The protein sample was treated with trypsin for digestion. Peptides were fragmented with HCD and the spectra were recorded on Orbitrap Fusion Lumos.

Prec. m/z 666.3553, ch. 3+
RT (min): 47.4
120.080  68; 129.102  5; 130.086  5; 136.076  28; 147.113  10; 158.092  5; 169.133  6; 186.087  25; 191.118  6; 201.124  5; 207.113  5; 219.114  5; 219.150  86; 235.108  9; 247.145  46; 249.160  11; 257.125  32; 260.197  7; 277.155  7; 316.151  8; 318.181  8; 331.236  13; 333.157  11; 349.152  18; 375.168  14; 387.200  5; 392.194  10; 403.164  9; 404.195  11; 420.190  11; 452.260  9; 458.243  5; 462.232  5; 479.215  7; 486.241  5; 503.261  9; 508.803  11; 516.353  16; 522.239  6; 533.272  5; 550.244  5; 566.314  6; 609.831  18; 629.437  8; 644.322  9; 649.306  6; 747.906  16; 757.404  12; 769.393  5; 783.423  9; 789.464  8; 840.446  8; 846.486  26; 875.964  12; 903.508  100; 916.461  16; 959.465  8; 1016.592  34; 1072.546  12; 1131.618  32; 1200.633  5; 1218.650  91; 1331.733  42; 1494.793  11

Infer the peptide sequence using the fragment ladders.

The precursor at m/z 666.3553, charge 3+, has a neutral mass of 1996.044 Da.

y ions: C-terminus first, starting mass water plus a proton (19.018):
y1 147.113: +128.095 = K
y2 260.197: +113.084 = L/I
y3 331.236: +71.039 = A
y4 516.353: +185.117 = K(+57.02)
y5 629.437: +113.084 = L/I
y6 789.464: +160.027 = C(+57.02)
y7 846.486: +57.022 = G
y8 903.508: +57.022 = G
y9 1016.592: +113.084 = L/I
y10 1131.618: +115.026 = D
y11 1218.650: +87.032 = S
y12 1331.733: +113.083 = L/I
y13 1494.793: +163.060 = Y
What is left from the last y ion to MH+: 502.26 = an unresolved gap

Reading from the N-terminal end, the b series starts at a proton (1.007):
b2 247.145: +246.138 = a gap that fits F + V (order open)
b3 318.181: +71.036 = A
b5 503.261: +185.080 = a gap that fits A + N, or G + Q (order open)

That gives {246.138}A{185.080}YLSDLGGC[Carbamidomethyl]LK[Carbamidomethyl]ALK; these steps do not settle the rest. Any L could be I.

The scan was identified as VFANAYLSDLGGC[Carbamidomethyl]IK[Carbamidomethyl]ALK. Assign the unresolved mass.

Gap 246.138 -> VF (246.137)
Gap 185.080 -> NA (185.080)
Peptide mass: 1996.045 Da (calculated).

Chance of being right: 90%
Assigned peaks: 903.508 y8, 1218.650 y11, 219.150 a2, 120.080 immonium F, 247.145 b2, 1331.733 y12, 1016.592 y9, 257.125 internal-ANA, 1131.618 y10, 136.076 immonium Y, 846.486 y7, 186.087 internal-AN, 349.152 internal-NAY, 609.831 y11 2+, 516.353 y4, 747.906 y13 2+, 331.236 y3, 875.964 y16 2+, 1494.793 y13, 249.160 internal-YL-CO, 404.195 internal-FANA, 508.803 y9 2+, 333.157 internal-FAN, 420.190 internal-ANAY, 147.113 y1, 503.261 b5, 452.260 y8 2+, 235.108 internal-AY, 783.423 y14 2+, 316.151 internal-LSD, 789.464 y6, 629.437 y5, 318.181 b3, 840.446 y15 2+, 277.155 internal-YL, 479.215 internal-YLSD, 260.197 y2, 566.314 y10 2+, 191.118 internal-FA-CO, 649.306 b6-NH3, 201.124 internal-LS, 207.113 internal-AY-CO, 158.092 internal-AN-CO, 462.232 internal-NAYL, 486.241 b5-NH3, 129.102 y1-H2O, 219.114 internal-FA, 1200.633 y11-H2O, 130.086 y1-NH3